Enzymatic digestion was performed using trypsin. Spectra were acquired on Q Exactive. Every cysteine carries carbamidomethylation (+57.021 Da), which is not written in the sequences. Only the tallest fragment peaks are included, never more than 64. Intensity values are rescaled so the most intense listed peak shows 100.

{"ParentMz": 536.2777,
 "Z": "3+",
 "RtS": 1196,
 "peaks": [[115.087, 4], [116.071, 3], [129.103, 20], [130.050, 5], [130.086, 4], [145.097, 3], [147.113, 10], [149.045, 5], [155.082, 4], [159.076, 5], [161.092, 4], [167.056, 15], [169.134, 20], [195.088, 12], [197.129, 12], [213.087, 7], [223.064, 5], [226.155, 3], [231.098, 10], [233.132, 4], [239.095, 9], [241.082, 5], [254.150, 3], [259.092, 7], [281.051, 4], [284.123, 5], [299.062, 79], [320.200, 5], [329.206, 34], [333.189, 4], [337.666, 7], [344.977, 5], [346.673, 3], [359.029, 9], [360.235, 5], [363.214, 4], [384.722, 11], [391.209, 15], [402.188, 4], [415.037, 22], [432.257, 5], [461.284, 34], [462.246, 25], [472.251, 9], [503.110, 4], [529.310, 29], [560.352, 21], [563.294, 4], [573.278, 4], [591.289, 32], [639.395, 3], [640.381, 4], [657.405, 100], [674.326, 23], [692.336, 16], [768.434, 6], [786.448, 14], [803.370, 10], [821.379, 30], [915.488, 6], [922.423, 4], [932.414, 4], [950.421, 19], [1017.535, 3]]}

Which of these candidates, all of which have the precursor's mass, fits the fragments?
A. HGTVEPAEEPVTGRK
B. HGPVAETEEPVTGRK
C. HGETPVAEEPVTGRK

B, that is, HGPVAETEEPVTGRK.

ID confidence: secure
Matched peaks:
129.103	y(1)-18
130.086	y(1)-17
147.113	y(1)
155.082	int. GP
159.076	int. TG
169.134	int. PV-28
195.088	b(2)
197.129	int. PV
213.087	int. ET-18
231.098	int. ET
241.082	int. EE-18
254.150	int. GPV
259.092	int. EE
320.200	y(6)-18^2
329.206	y(6)^2
337.666	b(7)-18^2
346.673	b(7)^2
360.235	y(3)
363.214	a(4)
384.722	y(7)-18^2
391.209	b(4)
402.188	b(8)-18^2
461.284	y(4)
462.246	b(5)
560.352	y(5)
563.294	a(6)
573.278	b(6)-18
591.289	b(6)
639.395	y(6)-18
640.381	y(6)-17
657.405	y(6)
674.326	b(7)-18
692.336	b(7)
768.434	y(7)-18
786.448	y(7)
803.370	b(8)-18
821.379	b(8)
915.488	y(8)
922.423	a(9)
932.414	b(9)-18
950.421	b(9)